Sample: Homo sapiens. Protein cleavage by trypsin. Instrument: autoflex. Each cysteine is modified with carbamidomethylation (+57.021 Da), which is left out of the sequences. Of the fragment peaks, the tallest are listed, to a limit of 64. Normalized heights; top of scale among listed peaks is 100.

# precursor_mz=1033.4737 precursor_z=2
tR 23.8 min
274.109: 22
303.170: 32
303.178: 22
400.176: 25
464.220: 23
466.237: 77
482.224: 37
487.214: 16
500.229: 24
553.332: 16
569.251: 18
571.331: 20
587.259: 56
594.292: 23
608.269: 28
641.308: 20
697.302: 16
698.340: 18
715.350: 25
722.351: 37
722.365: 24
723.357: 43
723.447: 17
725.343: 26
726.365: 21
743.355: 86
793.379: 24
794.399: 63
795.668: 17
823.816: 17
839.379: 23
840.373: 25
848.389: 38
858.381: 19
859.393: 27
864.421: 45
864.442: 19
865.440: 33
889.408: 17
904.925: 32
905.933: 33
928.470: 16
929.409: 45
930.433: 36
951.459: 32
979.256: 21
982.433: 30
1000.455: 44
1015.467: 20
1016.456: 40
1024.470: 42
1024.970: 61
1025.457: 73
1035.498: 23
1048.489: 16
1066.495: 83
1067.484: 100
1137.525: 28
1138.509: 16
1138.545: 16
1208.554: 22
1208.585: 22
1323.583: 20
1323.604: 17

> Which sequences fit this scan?
EELQSGVDAAN(deam)SAAQQYQR (0.98)

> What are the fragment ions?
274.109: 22 unknown
303.170: 32 unknown
303.178: 22 y2
400.176: 25 unknown
464.220: 23 unknown
466.237: 77 y3
482.224: 37 b4-H2O
487.214: 16 unknown
500.229: 24 b4
553.332: 16 unknown
569.251: 18 b5-H2O
571.331: 20 unknown
587.259: 56 b5
594.292: 23 y4
608.269: 28 unknown
641.308: 20 unknown
697.302: 16 unknown
698.340: 18 unknown
715.350: 25 unknown
722.351: 37 unknown
722.365: 24 y5
723.357: 43 unknown
723.447: 17 unknown
725.343: 26 b7-H2O
726.365: 21 unknown
743.355: 86 b7
793.379: 24 unknown
794.399: 63 unknown
795.668: 17 unknown
823.816: 17 unknown
839.379: 23 y16-NH3 2+
840.373: 25 b8-H2O
848.389: 38 unknown
858.381: 19 b8
859.393: 27 unknown
864.421: 45 unknown
864.442: 19 y7
865.440: 33 unknown
889.408: 17 unknown
904.925: 32 unknown
905.933: 33 unknown
928.470: 16 unknown
929.409: 45 b9
930.433: 36 unknown
951.459: 32 y8
979.256: 21 unknown
982.433: 30 b10-H2O
1000.455: 44 b10
1015.467: 20 unknown
1016.456: 40 unknown
1024.470: 42 precursor-H2O 2+
1024.970: 61 precursor-NH3 2+
1025.457: 73 unknown
1035.498: 23 unknown
1048.489: 16 y9-H2O
1066.495: 83 y9
1067.484: 100 unknown
1137.525: 28 y10
1138.509: 16 unknown
1138.545: 16 unknown
1208.554: 22 y11
1208.585: 22 unknown
1323.583: 20 y12
1323.604: 17 unknown

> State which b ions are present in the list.
b4, b5, b7, b8, b9 and b10.